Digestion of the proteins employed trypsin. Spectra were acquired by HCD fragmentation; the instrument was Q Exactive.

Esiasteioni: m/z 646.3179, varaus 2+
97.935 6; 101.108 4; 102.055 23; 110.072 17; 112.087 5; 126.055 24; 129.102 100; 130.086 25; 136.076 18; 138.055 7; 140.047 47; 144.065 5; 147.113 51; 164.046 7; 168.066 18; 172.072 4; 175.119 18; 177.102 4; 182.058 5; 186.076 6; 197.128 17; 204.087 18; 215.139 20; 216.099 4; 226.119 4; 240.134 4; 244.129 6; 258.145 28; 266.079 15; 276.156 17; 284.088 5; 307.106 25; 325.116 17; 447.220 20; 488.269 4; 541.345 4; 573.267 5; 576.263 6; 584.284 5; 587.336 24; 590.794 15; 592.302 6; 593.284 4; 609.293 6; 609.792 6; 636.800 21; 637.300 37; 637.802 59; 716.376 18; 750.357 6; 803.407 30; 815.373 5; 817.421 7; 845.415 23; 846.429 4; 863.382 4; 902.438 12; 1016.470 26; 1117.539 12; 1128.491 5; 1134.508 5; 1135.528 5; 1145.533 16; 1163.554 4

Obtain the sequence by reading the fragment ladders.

The uncharged mass of the precursor at m/z 646.3179 (2+) is 1290.621 Da.

y ladder as read from the C-terminus, with water plus a proton (19.018) as the base:
y1 147.113: +128.095 = K
y2 276.156: +129.043 = E
y4 447.220: +171.064 = a gap that may be G + N (this step gives no order)
y5 576.263: +129.043 = E
y? 1135.528: +559.265 = a stretch that the mass alone does not identify
Step from the final y ion to the whole peptide (MH+): 156.10 = R

Beginning at a proton (1.007), read the b ions from the N-terminus:
b? 488.269: +487.262 = a stretch that the mass alone does not identify
b? 587.336: +99.067 = V
b? 716.376: +129.040 = E
b? 845.415: +129.039 = E
b? 902.438: +57.023 = G
b? 1016.470: +114.032 = N
(MH+ - H2O) less the final b ion: 257.15 = a gap that may be E + K, or R + T (this step gives no order)

From b 488.269, y 1135.528 and the neutral mass: 331.16 = a stretch that the mass alone does not identify

Sequence with mass gaps: R(331.16 Da)VEEGNEK.

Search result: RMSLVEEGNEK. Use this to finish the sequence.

331.16 Da is MSL, whose residues add up to 331.157.
Peptide mass: 1290.624 Da (calculated).

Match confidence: 0.99
Identified fragments:
| m/z | ion |
|---|---|
| 101.108 | imm(K) |
| 102.055 | imm(E) |
| 112.087 | imm(R-NH3) |
| 129.102 | y1-H2O+ |
| 130.086 | y1-NH3+ |
| 147.113 | y1+ |
| 258.145 | y2-H2O+ |
| 276.156 | y2+ |
| 447.220 | y4+ |
| 488.269 | b4+ |
| 573.267 | b10++ |
| 576.263 | y5+ |
| 587.336 | b5+ |
| 637.802 | precursor-NH3++ |
| 716.376 | b6+ |
| 817.421 | a7+ |
| 845.415 | b7+ |
| 902.438 | b8+ |
| 1016.470 | b9+ |
| 1117.539 | a10+ |
| 1128.491 | b10-NH3+ |
| 1135.528 | y10+ |
| 1145.533 | b10+ |